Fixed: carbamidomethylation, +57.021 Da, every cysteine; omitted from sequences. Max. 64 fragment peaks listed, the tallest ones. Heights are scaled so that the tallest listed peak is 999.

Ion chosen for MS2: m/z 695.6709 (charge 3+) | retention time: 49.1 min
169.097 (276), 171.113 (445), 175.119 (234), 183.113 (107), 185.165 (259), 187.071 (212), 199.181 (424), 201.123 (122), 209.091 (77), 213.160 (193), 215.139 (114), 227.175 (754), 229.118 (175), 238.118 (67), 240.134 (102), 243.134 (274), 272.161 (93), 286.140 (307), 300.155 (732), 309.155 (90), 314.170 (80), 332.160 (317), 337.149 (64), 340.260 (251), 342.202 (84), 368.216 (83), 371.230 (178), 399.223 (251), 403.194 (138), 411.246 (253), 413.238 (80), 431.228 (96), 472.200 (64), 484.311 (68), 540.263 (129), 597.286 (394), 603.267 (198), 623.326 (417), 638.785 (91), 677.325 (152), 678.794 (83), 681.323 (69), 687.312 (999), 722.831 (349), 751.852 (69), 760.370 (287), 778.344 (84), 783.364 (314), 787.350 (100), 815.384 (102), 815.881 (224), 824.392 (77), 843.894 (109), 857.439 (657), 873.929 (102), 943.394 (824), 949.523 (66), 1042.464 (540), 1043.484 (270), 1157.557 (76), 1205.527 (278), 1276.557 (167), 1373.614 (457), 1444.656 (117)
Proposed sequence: LGEVLEAPAYVCWGHNNR
Posterior probability: 0.99
Not ruled out: none close
Mods: only the fixed ones
Molecular formula: C92H137N27O27S
Theoretical neutral mass: 2083.9898 Da
Bond coverage: 14 of 17
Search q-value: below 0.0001
Residues the ladder does not order: L1-G2, H15-N17
Fragment ions:
- 687.312: y11 2+
- 943.394: y7
- 300.155: b3
- 1042.464: y8
- 1373.614: y11
- 171.113: b2
- 597.286: y5
- 722.831: y12 2+
- 332.160: int. PAY
- 783.364: y6
- 286.140: int. GEV
- 1205.527: y9
- 169.097: int. AP
- 243.134: int. LE
- 185.165: int. VL-CO
- 399.223: b4
- 175.119: y1
- 187.071: int. GE
- 603.267: y9 2+
- 213.160: int. VL
- 371.230: a4
- 229.118: int. EV
- 1276.557: y10
- 540.263: y4
- 201.123: int. EV-CO
- 1444.656: y12
- 215.139: int. LE-CO
- 843.894: y14 2+
- 240.134: int. APA
- 787.350: y13 2+
- 431.228: int. PAYV
- 272.161: a3
- 638.785: y10 2+
- 778.344: y13-H2O 2+
- 342.202: int. EVL
- 678.794: y11-NH3 2+
- 413.238: int. VLEA
- 314.170: int. LEA
- 472.200: y7 2+

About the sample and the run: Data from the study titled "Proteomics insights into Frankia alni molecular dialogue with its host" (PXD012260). This one is from Frankia alni ACN14a. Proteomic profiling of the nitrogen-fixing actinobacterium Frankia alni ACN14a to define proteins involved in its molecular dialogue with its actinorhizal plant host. Recorded for this sample: strain: ACN14a. Proteins were cut into peptides with trypsin. Data acquired on Q Exactive.